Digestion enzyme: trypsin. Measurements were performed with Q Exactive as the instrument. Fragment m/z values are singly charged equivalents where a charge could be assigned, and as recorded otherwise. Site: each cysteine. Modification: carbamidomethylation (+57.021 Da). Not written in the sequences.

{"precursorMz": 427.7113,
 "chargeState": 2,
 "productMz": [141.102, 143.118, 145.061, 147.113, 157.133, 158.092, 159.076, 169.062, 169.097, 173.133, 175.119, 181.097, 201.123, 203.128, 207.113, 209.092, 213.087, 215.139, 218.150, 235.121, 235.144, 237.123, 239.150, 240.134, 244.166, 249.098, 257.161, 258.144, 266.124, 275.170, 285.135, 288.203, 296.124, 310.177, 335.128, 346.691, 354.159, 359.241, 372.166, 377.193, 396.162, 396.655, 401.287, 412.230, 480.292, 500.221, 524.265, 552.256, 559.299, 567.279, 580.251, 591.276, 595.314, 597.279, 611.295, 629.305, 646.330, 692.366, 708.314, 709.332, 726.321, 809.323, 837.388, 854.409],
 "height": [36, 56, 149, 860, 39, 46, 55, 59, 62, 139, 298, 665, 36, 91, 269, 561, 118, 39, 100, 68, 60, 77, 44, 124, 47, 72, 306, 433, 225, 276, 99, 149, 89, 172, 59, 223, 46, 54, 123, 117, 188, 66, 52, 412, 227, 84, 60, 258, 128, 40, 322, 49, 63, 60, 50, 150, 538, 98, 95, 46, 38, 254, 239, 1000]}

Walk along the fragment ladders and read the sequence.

The precursor ion at m/z 427.7113 carries charge 2+, so its neutral mass is 853.408 Da.

Reading from the C-terminal end, the y series starts at water plus a proton (19.018):
y1 147.113: +128.095 = K
y2 275.170: +128.057 = Q
y3 412.230: +137.060 = H
y4 559.299: +147.069 = F
y5 646.330: +87.031 = S
Taking the last y ion from MH+ leaves 208.09 = possibly A + H

b series | from N-terminus | start H+ (1.007):
b2 209.092: +208.085 = possibly A + H
b3 296.124: +87.032 = S
b5 580.251: +284.127 = possibly F + H
b6 708.314: +128.063 = Q
Beyond the last b ion, up to the whole peptide (MH+, less water): 128.09 = K

These singly charged ions give only part of the sequence: [gap 208.085]SFHQK.

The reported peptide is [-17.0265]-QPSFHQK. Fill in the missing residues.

Gap 208.085 -> [-17.0265]-QP (208.085)
Whole peptide: calculated 853.408 Da, measured 853.408.

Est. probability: 0.98
Identified fragments: 854.409 [prec]; 147.113 [y1]; 181.097 [a2]; 209.092 [b2]; 646.330 [y5]; 258.144 [y2-NH3]; 412.230 [y3]; 580.251 [b5]; 257.161 [y2-H2O]; 275.170 [y2]; 552.256 [a5]; 266.124 [internal HQ]; 629.305 [y5-NH3]; 559.299 [y4]; 372.166 [internal SFH]; 285.135 [internal FH]; 708.314 [b6]; 296.124 [b3]; 597.279 [internal PSFHQ]; 354.159 [internal SFH-H2O]